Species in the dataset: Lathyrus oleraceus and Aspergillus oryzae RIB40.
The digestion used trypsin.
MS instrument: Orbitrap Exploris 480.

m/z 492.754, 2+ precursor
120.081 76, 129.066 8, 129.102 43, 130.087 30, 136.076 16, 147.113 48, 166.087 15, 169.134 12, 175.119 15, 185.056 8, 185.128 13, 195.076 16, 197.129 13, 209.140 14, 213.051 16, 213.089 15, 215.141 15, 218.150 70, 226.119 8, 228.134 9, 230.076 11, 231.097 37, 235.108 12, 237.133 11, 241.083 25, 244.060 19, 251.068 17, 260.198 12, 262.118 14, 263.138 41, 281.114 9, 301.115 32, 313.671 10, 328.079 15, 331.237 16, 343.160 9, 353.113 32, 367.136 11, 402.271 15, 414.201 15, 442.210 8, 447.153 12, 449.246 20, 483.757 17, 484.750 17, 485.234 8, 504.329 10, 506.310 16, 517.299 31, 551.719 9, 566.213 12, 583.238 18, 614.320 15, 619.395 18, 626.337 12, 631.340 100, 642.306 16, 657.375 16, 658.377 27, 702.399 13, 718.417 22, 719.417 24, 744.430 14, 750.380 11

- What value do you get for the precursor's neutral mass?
  983.493 Da, i.e. (m/z − 1.00728) × 2.

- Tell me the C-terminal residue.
  K = lysine.

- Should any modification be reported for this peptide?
  The answer is yes: cyclisation to pyroglutamate on the N-terminus.

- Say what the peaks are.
  147.113 [y1], 218.150 [y2], 331.237 [y3], 402.271 [y4], 517.299 [y5], 631.340 [y6], 744.430 [y7], 241.083 [b2], 583.238 [b5], 129.102 [y1-H2O], 130.087 [y1-NH3], 614.320 [y6-NH3], 566.213 [b5-NH3], 213.089 [a2], 483.757 [precursor-H2O²⁺], 301.115 [internal-NDA], 343.160 [internal-IND], 414.201 [internal-INDA]

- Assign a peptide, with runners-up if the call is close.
  (-17.03)-QEINDAIAK (prob. 0.99)

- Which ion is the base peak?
  m/z 631.340 is assigned as y6, that is, the last 6 residues (NDAIAK), charge 1+.